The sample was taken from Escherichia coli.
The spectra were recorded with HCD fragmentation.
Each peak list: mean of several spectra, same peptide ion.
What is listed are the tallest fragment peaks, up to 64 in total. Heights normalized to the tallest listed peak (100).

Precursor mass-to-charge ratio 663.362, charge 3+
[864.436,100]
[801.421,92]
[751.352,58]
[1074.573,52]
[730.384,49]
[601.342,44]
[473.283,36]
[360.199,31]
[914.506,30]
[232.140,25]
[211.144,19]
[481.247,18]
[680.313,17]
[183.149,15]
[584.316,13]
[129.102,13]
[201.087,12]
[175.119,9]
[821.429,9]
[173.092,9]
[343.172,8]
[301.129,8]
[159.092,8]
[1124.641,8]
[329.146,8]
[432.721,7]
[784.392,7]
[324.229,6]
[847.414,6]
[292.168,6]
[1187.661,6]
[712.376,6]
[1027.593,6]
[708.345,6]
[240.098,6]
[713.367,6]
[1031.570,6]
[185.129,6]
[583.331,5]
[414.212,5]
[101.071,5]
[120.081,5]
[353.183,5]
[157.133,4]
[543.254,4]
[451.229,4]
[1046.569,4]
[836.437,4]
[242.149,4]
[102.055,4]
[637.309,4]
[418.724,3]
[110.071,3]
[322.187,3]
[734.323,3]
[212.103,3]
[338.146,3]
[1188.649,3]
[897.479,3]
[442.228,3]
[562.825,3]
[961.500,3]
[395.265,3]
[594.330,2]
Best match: [Carbamyl]-AWLEHALPLIAEQLQGR
Match probability: 0.99
Source protein: Peptidase E (pepE, P0A7C6); Position in protein: 15-31; Protein's organism: Escherichia coli
Explained peaks: 101.07 imm. Q, 102.06 imm. E, 110.07 imm. H, 157.13 int AL-CO, 159.09 imm. W, 173.09 int AE-CO, 175.12 y1, 183.15 int LP-CO, 185.13 int AL, 201.09 int AE, 211.14 int LP, 232.14 y2, 242.15 int QL, 301.13 b2, 322.19 int HAL, 324.23 int LPL, 329.15 int AEQ, 338.15 int EHA, 343.17 y3-NH3, 360.20 y3, 395.27 int ALPL, 414.21 b3, 432.72 b7²⁺, 442.23 int IAEQ, 451.23 int LEHA, 473.28 y4, 481.25 b8²⁺, 543.25 b4, 562.83 y10²⁺, 584.32 y5-NH3, 594.33 b10²⁺, 601.34 y5, 680.31 b5, 712.38 y6-H2O, 730.38 y6, 751.35 b6, 784.39 y7-NH3, 801.42 y7, 836.44 a7, 864.44 b7, 897.48 y8-NH3, 914.51 y8, 1027.59 y9, 1046.57 a9, 1074.57 b9, 1124.64 y10, 1187.66 b10, 1188.65 b10 13C